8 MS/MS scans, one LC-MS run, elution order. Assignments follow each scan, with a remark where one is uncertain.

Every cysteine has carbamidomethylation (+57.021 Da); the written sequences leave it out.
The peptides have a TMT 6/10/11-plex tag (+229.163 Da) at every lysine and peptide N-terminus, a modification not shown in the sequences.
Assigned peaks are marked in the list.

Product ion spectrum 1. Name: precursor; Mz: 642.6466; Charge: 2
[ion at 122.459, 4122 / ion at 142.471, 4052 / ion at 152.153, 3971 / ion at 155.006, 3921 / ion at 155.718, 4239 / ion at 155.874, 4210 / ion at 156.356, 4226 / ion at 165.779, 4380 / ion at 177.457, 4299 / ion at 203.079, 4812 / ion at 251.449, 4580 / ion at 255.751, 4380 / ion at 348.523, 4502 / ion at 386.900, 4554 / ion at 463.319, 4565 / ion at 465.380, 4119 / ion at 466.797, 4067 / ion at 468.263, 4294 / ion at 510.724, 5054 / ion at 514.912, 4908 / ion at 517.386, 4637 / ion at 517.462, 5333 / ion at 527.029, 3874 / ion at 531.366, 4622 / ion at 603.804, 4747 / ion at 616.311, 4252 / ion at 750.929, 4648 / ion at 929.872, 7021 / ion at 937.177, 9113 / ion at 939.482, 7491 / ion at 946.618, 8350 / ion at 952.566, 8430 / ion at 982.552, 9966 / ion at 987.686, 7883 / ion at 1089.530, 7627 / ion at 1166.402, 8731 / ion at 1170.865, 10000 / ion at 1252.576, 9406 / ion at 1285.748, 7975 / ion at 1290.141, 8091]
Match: no peptide assigned
Observed mass: 1283.279 Da

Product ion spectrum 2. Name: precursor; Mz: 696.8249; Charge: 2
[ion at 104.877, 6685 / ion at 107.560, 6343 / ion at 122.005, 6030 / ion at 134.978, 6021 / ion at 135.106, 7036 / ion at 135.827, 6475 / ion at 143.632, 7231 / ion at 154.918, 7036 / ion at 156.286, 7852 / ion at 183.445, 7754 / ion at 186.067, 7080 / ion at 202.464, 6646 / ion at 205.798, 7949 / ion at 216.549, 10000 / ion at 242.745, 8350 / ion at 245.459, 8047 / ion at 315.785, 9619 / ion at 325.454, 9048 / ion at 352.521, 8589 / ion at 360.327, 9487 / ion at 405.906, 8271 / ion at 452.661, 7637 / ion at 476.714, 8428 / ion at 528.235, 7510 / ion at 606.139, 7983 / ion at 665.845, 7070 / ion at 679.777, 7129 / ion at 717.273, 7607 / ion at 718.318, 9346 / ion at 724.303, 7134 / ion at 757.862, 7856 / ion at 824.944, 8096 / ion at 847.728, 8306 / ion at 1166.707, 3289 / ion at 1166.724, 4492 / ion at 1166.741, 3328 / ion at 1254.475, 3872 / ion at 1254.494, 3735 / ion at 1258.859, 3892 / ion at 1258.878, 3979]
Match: unidentified
Observed mass: 1391.635 Da

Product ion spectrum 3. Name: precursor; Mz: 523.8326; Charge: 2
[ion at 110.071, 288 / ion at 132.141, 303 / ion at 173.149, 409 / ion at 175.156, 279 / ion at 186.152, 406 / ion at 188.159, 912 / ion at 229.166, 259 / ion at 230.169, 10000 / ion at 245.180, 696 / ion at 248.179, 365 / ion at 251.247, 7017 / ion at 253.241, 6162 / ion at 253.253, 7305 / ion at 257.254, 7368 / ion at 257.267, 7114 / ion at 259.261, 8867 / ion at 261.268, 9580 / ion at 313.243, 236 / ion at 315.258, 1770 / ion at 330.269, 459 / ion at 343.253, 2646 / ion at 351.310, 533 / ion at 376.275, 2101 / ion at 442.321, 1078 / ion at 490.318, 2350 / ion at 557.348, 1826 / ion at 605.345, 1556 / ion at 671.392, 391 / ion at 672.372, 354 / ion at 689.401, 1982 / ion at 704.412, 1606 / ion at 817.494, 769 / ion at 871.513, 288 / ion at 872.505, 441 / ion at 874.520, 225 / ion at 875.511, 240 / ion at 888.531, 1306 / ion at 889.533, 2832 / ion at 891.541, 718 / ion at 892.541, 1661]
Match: no confident match
Observed mass: 1045.651 Da

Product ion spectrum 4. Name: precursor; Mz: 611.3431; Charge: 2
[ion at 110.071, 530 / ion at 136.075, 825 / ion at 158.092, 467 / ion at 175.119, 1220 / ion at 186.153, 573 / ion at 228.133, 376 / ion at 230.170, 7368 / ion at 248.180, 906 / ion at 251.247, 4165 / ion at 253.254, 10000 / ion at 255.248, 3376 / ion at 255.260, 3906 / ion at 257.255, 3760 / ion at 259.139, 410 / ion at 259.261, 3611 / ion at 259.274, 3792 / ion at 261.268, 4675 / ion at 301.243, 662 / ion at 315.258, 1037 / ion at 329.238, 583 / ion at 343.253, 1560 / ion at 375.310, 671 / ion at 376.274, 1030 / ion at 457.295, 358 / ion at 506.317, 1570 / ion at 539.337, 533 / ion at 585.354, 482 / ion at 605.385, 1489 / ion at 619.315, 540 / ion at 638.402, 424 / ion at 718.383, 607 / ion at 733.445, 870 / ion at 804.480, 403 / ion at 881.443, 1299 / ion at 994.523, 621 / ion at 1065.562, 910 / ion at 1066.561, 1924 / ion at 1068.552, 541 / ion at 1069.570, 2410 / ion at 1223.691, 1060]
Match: no confident match
Observed mass: 1220.672 Da

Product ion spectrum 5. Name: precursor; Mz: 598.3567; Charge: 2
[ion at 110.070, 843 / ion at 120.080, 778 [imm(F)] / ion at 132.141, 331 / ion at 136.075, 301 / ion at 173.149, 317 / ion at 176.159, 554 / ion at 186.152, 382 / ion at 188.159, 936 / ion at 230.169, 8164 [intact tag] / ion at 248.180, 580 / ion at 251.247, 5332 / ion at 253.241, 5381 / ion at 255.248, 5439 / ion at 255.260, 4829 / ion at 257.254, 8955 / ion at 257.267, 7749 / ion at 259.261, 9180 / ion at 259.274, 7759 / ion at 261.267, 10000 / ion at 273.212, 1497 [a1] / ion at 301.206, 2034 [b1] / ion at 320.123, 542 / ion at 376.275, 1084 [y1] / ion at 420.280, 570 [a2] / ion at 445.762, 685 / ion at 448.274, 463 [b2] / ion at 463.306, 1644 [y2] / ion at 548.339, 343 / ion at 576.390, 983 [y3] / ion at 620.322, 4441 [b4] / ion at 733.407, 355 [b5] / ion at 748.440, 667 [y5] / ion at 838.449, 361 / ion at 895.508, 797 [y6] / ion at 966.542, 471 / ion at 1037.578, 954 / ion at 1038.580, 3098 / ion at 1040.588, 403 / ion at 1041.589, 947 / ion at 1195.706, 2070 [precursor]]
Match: AFGDISK (0.65); anything else (0.35)
Observed mass: 1194.699 Da

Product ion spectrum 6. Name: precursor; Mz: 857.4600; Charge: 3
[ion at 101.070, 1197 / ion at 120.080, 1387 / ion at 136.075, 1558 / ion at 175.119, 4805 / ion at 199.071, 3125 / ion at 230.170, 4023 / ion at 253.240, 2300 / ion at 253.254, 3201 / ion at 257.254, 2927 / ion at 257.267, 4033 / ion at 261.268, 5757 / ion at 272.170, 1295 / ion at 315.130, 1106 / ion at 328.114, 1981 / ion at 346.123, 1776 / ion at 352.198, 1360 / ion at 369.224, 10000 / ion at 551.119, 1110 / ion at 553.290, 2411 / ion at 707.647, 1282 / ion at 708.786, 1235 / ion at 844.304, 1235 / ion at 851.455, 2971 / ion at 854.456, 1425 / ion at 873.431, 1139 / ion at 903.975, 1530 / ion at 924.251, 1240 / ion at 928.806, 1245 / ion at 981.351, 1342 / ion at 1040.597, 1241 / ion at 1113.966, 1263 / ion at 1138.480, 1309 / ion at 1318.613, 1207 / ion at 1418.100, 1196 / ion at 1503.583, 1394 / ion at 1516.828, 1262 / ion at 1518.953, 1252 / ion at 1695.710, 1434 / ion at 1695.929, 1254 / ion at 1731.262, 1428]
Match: unidentified
Observed mass: 2569.358 Da

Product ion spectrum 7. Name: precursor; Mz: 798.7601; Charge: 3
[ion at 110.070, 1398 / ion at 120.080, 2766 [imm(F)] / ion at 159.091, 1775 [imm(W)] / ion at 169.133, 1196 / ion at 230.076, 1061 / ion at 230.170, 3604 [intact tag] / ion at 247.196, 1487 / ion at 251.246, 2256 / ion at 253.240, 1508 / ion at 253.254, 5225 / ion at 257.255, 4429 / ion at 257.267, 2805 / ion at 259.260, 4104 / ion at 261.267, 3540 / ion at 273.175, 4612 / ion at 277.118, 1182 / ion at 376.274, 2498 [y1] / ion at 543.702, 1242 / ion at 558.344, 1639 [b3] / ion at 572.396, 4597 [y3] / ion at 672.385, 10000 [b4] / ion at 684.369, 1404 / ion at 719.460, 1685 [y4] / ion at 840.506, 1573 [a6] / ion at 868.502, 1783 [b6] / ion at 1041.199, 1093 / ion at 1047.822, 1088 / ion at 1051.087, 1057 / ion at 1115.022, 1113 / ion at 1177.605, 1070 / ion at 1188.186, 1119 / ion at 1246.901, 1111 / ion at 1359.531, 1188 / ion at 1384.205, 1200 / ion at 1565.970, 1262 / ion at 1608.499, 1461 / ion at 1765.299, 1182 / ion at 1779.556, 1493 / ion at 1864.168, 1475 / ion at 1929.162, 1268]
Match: NTLNPVWDETFEFPVK (0.90)
Mass error: -3.7 ppm; Explained intensity: 36%; Observed mass: 2393.258 Da; Order not fixed by the main ion series: N1-L3, P5-V6, W7-E12, P14-V15

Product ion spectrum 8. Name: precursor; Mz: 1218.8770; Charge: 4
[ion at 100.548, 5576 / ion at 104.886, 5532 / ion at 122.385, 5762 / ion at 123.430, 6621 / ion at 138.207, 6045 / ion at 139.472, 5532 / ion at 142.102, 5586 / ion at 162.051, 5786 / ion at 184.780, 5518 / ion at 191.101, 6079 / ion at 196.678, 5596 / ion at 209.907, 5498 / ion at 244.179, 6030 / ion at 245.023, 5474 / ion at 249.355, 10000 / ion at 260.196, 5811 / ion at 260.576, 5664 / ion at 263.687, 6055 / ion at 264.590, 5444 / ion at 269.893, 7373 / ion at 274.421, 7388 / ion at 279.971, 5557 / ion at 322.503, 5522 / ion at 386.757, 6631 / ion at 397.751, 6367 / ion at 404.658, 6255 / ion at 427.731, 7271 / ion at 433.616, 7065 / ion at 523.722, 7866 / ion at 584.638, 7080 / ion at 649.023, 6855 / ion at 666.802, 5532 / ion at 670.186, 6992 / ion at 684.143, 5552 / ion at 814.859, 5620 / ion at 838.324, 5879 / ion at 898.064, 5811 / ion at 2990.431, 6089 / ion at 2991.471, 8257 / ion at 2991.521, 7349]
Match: unassigned
Observed mass: 4871.479 Da

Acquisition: Species: Mytilus galloprovincialis. Sample conditions: material: oocytes; multiplexed conditions: seawater control, DMSO 1.5 M, ethylene glycol 1.5 M, each cryoprotectant with flash freezing or monitored slow freezing; fraction: 5. The peptides result from digestion with trypsin. Instrument: LTQ Orbitrap Elite.